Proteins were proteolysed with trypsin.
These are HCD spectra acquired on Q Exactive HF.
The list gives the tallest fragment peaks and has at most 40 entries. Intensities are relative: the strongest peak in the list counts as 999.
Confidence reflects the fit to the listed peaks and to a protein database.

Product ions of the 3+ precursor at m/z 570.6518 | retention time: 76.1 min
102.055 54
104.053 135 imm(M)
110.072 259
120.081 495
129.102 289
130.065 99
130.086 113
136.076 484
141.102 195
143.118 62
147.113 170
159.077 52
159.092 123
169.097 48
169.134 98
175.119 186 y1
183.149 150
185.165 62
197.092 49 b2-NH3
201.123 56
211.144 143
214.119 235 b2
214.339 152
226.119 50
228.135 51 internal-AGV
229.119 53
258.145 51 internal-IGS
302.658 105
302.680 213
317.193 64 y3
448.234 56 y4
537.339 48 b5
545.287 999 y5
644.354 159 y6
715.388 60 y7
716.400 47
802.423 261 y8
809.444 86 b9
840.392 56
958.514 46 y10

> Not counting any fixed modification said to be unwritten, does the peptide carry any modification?
Nope.

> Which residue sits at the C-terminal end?
That is arginine (R).

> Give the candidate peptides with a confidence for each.
VNPLIGSAGVSAVPMAAR
Confidence in the match: 99%

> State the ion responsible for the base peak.
That peak, m/z 545.287, is y5: the last 5 residues (PMAAR), charge 1+.

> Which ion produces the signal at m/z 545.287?
Peak m/z 545.287 -> y5: the last 5 residues (PMAAR), charge 1+.

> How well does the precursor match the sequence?
Taking 570.6504 as the calculated m/z, the error equals +2.4 ppm.